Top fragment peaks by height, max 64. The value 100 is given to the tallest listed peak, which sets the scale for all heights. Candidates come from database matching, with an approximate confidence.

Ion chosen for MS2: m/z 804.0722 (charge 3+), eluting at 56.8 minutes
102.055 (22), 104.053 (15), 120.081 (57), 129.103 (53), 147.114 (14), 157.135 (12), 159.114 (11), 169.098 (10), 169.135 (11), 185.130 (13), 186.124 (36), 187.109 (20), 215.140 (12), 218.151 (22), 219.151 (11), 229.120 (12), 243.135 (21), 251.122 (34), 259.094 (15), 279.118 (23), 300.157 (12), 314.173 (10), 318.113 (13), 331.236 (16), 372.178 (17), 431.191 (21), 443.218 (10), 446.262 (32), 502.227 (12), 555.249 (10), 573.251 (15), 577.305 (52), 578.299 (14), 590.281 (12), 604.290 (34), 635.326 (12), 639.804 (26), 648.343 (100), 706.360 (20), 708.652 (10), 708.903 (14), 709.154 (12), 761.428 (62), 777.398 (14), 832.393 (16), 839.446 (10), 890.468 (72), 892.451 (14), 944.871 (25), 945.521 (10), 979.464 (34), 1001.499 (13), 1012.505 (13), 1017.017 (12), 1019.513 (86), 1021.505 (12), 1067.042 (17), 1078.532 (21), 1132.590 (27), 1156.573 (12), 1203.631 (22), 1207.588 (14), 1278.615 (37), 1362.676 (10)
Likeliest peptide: VSEDAAKMFVEALEEIAMDIAK, 99%
Formula: C105H172N24O36S2 | Precursor error: +5.8 ppm | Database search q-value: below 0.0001 | Protein: Archaeal histone A (HMmA, Q6M085) | Position in protein: 21-42 | Taxon: Methanococcus maripaludis
Assignments:
y6 648.34
y9 1019.51
y8 890.47
y7 761.43
immonium F 120.08
y1-H2O 129.10
y5 577.31
b12 1278.62
b9 979.46
b11²⁺ 604.29
int(MF-CO) 251.12
y4 446.26
y10 1132.59
b12²⁺ 639.80
int(MF) 279.12
y11 1203.63
immonium E 102.06
y2 218.15
int(LE) 243.14
b10 1078.53
b2 187.11
int(LEE) 372.18
y3 331.24
b8 832.39
b6 573.25
int(EE) 259.09
immonium M 104.05
b11 1207.59
y1 147.11
int(AMD) 318.11
y9-H2O 1001.50
int(AL) 185.13
int(VE) 229.12
int(LE-CO) 215.14
int(VEA) 300.16
int(AL-CO) 157.14
a2 159.11
b6-H2O 555.25
b2-H2O 169.10
int(EAL) 314.17
int(EALE) 443.22

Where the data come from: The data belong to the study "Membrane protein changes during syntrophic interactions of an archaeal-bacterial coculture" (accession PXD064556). Organisms in this study: Nitratidesulfovibrio vulgaris str. Hildenborough and Methanococcus maripaludis S2. The study examines how membrane proteins change when the methanogenic archaeon Methanococcus maripaludis grows in syntrophic coculture with the bacterium Desulfovibrio vulgaris. Monocultures of each partner and cocultures were grown anaerobically in CCMA medium to stationary phase, in 5 biological replicates each, and analysed by label-free proteomics. Proteins were cut into peptides with trypsin. Recorded with HCD fragmentation (instrument: Orbitrap Exploris 480).